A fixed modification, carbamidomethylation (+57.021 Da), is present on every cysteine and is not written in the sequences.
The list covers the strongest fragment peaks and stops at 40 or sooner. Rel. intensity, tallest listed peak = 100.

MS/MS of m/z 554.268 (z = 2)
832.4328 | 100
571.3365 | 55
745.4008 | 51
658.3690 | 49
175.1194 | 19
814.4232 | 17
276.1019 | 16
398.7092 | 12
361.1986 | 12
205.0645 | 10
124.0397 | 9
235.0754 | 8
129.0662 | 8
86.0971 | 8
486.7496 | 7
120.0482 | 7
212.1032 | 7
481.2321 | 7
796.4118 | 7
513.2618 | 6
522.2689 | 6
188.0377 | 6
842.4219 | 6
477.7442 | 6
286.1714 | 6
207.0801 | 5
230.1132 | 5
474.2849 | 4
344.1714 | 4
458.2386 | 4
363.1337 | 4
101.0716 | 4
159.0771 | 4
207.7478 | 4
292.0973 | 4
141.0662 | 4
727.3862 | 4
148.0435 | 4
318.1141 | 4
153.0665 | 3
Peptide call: AGM(ox)SSSPLWR - 99%
Molecular formula: C47H74N14O15S | Cleavages seen: 8 of 9 | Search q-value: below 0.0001 | Precursor neutral mass: 1106.521 Da | Stretches of unproven order: A1-G2
Peak labels: 86.0971 L/I immonium | 101.0716 a2 | 129.0662 b2 | 175.1194 y1 | 205.0645 internal GM(ox) | 207.0801 internal M(ox)S-CO | 212.1032 b3-CH4SO | 235.0754 internal M(ox)S | 276.1019 b3 | 292.0973 internal GM(ox)S | 344.1714 y2-NH3 | 361.1986 y2 | 363.1337 b4 | 474.2849 y3 | 481.2321 y8-H2O++ | 522.2689 parent-CH4SO++ | 571.3365 y4 | 658.3690 y5 | 727.3862 y6-H2O | 745.4008 y6 | 814.4232 y7-H2O | 832.4328 y7

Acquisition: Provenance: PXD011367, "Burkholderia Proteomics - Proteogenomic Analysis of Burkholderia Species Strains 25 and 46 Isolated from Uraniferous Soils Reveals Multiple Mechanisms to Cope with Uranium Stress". Sample organism: Burkholderia sp. H5.7(2011). The sample: strain: SRS-46; genome: SAMN08567954; material: cells; treatment: untreated (no uranium); dose: 0 µM uranium; time: 1 day; medium: 4 M medium with 0.04% yeast extract. Proteolysis: trypsin. Instrument of acquisition: Q Exactive.